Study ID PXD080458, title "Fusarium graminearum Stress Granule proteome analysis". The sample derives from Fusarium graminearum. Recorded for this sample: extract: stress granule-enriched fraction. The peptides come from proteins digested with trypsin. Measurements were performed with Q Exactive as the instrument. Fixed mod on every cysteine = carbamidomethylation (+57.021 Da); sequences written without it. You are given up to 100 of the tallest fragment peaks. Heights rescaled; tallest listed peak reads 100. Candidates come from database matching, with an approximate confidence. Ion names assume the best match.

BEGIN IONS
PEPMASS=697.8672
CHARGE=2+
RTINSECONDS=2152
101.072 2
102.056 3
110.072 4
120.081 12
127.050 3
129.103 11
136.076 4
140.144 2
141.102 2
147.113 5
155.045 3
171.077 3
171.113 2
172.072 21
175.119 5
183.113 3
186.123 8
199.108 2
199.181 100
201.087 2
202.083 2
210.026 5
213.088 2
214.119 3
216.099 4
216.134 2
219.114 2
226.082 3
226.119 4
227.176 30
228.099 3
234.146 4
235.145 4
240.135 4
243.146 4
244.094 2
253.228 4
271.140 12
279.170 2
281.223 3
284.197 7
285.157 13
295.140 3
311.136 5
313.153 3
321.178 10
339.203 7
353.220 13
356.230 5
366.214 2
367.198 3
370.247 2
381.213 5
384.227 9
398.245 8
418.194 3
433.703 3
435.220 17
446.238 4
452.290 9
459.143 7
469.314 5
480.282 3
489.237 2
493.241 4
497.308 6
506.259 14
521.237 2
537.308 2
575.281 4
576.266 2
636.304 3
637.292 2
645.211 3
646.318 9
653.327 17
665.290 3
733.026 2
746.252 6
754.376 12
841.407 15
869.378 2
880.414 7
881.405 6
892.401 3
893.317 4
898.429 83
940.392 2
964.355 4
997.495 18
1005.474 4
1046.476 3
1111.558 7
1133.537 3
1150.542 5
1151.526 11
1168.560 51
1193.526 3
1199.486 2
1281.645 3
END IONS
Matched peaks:
m/z 147.113: y1 +K
m/z 234.146: y2 +S
m/z 321.178: y3 +S
m/z 435.220: y4 +N
m/z 506.259: y5 +A
m/z 653.327: y6 +F
m/z 754.376: y7 +T
m/z 841.407: y8 +S
m/z 898.429: y9 +G
m/z 997.495: y10 +V
m/z 1168.560: y12 +GN
m/z 1281.645: y13 +I
m/z 227.176: b2 +LI
m/z 284.197: b3 +G
m/z 398.245: b4 +N
m/z 497.308: b5 +V
m/z 129.103: y1-H2O
m/z 216.134: y2-H2O
m/z 418.194: y4-NH3
m/z 489.237: y5-NH3
m/z 636.304: y6-NH3
m/z 880.414: y9-H2O
m/z 881.405: y9-NH3
m/z 1150.542: y12-H2O
m/z 1151.526: y12-NH3
m/z 576.266: y12-NH3 2+
m/z 381.213: b4-NH3
m/z 480.282: b5-NH3
m/z 537.308: b6-NH3
m/z 199.181: a2
m/z 370.247: a4
m/z 469.314: a5
m/z 171.113: internal-IG
m/z 172.072: internal-GN
m/z 186.123: internal-NV-CO
m/z 202.083: internal-NS
m/z 214.119: internal-NV
m/z 219.114: internal-FA
m/z 271.140: internal-GNV
m/z 285.157: internal-IGN
m/z 384.227: internal-IGNV
m/z 120.081: immonium F
Matches:
1) LIGNVGSTFANSSK | very high, 99%
Mods: none; Elemental formula: C60H99N17O21; Calculated mass: 1393.7201 Da; Protein match: Rho-GTPase-activating protein 8 (FUG_LOCUS343184, A0A2H3HU55); Location: 272-285; Taxon: Gibberella zeae